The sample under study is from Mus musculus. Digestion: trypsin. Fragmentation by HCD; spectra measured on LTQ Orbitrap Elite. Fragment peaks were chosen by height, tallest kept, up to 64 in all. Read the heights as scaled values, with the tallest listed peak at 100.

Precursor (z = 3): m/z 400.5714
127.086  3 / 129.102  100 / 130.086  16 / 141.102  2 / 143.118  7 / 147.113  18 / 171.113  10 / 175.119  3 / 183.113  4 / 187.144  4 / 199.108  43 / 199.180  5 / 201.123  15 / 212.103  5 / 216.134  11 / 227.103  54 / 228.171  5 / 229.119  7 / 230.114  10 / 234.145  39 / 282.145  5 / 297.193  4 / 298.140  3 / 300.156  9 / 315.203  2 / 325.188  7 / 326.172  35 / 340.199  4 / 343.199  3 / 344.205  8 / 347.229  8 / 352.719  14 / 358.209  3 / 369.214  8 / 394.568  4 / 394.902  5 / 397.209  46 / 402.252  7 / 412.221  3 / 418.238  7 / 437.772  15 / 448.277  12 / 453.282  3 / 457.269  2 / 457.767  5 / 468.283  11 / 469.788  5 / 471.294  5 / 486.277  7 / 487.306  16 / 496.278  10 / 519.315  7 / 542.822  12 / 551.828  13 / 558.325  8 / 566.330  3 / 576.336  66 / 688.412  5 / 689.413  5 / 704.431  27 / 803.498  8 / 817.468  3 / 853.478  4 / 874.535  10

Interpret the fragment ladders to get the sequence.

Precursor m/z = 400.5714, charge = 3+, neutral mass = 1198.692 Da.

The y ions, taken from the C-terminus, build up from water plus a proton (19.018):
y1 147.113: +128.095 = K
y2 234.145: +87.032 = S
y3 347.229: +113.084 = L/I
y4 448.277: +101.048 = T
y5 519.315: +71.038 = A
y6 576.336: +57.021 = G
y7 704.431: +128.095 = K
y8 803.498: +99.067 = V
y9 874.535: +71.037 = A
From the last y ion up to MH+: 325.16 = unidentified residues

Reading from the N-terminal end, the b series starts at a proton (1.007):
b2 227.103: +226.096 = a mass that would fit E + P
b3 326.172: +99.069 = V
b4 397.209: +71.037 = A
b5 496.278: +99.069 = V
b? 853.478: +357.200 = unidentified residues
Final b -> MH+ less water: 328.21 = unidentified residues

So far the sequence reads [226.096]VAVKGATLSK, with masses in place of the unread parts. Each L may be isoleucine.

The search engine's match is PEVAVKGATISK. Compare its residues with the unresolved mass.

PE accounts for the 226.096 gap (calc. 226.095).
The whole peptide comes to 1198.692 Da, against 1198.692 measured.

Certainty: 99%
Assignments: 147.113 [y1], 234.145 [y2], 347.229 [y3], 448.277 [y4], 519.315 [y5], 576.336 [y6], 704.431 [y7], 352.719 [y7^2+], 803.498 [y8], 402.252 [y8^2+], 874.535 [y9], 437.772 [y9^2+], 487.306 [y10^2+], 551.828 [y11^2+], 227.103 [b2], 326.172 [b3], 397.209 [b4], 496.278 [b5], 853.478 [b9], 129.102 [y1-18], 130.086 [y1-17], 216.134 [y2-18], 558.325 [y6-18], 344.205 [y7-17^2+], 542.822 [y11-18^2+], 418.238 [b9-18^2+], 199.108 [a2], 369.214 [a4], 468.283 [a5], 394.568 [precursor-18^3+], 143.118 [int. VA-28], 171.113 [int. VA], 183.113 [int. IS-18], 201.123 [int. IS], 212.103 [int. GAT-18], 228.171 [int. VK], 229.119 [int. EV], 230.114 [int. GAT], 282.145 [int. EVA-18], 300.156 [int. EVA], 343.199 [int. GATI], 358.209 [int. KGAT], 394.902 [precursor-18^3+ isotope]